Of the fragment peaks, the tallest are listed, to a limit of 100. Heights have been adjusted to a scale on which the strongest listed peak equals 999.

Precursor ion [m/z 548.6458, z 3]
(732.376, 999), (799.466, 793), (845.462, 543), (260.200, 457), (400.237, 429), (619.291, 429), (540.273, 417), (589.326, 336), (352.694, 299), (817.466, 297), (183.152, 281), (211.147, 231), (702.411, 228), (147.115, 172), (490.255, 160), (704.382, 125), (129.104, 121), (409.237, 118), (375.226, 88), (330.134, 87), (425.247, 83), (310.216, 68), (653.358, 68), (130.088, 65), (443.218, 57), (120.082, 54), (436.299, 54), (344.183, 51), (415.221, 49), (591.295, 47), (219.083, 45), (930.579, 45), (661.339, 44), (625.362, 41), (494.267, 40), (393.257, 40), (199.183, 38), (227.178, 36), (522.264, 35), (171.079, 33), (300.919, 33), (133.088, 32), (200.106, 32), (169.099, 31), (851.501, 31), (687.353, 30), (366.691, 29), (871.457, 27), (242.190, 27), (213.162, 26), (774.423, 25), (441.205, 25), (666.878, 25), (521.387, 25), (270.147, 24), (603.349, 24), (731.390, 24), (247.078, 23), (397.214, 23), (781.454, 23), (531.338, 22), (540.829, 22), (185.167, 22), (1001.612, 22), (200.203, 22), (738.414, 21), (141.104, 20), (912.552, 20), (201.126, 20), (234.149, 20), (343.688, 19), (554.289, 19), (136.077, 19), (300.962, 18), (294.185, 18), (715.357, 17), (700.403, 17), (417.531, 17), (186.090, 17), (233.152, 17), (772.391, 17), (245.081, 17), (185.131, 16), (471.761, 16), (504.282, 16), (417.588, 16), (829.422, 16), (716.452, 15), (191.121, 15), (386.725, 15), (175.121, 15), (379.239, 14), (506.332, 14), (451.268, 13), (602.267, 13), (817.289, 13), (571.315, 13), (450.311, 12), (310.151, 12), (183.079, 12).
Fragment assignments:
732.376 → b6
799.466 → y7
845.462 → b7
260.200 → y2
400.237 → y7^2+
619.291 → b5
540.273 → int PLVN[Deamidated]D
589.326 → y5
817.466 → a7
183.152 → int LP-CO
211.147 → int LP
702.411 → y6
147.115 → y1
490.255 → y4
704.382 → a6
129.104 → y1-H2O
375.226 → y3
330.134 → int VN[Deamidated]D
425.247 → int PLVN[Deamidated]
310.216 → int PLV
653.358 → int PLVN[Deamidated]DI
130.088 → y1-NH3
443.218 → int LVN[Deamidated]D
120.082 → Imm-F
591.295 → a5
199.183 → int LL-CO
227.178 → int LL
366.691 → b6^2+
242.190 → y2-H2O
213.162 → int LV
781.454 → y7-H2O
185.167 → int LV-CO
912.552 → y8
245.081 → int DE
471.761 → b8^2+
191.121 → a2
602.267 → b5-NH3
571.315 → y5-H2O
310.151 → b5^2+
Best candidate: AFRDELLPLVN[Deamidated]DIK
Reliability: 0.99
Modified residues: deamidation on N11 | Error: +13.7 ppm | Intensity explained: 79% | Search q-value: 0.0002 | Source protein: Glutamyl aminopeptidase Deblocking aminopeptidase (C122C_1939, A0ABM9UZ71) | Location: 28-41 | Stretches of unproven order: A1-E5

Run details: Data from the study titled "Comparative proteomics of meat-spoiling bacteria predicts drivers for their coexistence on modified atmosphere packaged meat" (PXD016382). Sample details: material: bacterial cells; medium: meat simulation medium; time: exponential growth phase. enzyme=trypsin. Recorded with HCD fragmentation (instrument: Q Exactive HF-X).